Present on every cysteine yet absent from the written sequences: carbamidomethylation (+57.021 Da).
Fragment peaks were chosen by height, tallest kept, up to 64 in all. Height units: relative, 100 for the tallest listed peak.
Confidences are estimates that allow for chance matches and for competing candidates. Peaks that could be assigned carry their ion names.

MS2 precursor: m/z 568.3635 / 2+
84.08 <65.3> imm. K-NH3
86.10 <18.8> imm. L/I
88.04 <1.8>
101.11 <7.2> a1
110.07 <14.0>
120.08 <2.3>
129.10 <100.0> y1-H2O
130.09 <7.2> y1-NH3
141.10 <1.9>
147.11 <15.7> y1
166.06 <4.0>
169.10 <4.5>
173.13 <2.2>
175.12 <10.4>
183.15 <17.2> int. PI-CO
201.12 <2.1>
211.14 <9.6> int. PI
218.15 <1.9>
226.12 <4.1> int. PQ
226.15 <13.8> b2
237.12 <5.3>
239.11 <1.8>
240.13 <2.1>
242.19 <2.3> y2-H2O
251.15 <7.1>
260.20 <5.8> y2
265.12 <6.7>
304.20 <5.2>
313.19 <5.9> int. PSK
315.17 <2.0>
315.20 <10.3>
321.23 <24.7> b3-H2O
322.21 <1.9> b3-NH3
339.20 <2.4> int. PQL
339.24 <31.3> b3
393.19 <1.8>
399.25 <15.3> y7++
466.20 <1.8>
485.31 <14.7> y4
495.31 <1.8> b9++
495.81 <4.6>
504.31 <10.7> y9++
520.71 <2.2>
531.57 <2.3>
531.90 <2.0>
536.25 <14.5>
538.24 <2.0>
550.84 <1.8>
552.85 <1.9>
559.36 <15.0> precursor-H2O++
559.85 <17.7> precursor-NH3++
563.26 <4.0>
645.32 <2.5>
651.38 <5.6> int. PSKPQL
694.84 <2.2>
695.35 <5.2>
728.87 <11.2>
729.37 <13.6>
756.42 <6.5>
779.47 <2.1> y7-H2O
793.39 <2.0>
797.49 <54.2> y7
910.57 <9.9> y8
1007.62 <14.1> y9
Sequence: KPIPSKPQLK
Assignment confidence: 0.99
PTMs: none; Monoisotopic mass: 1134.7125 Da; Precursor mass error: -0.0 ppm; Matched intensity: 75%; Cleavages seen: 6 of 9; Protein match: Msx2-interacting protein (SPEN, Q96T58); Neutral mass: 1134.712 Da

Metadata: organism=Homo sapiens. The sample: method: label-free. The digestion used trypsin. For these spectra the fragmentation method was HCD.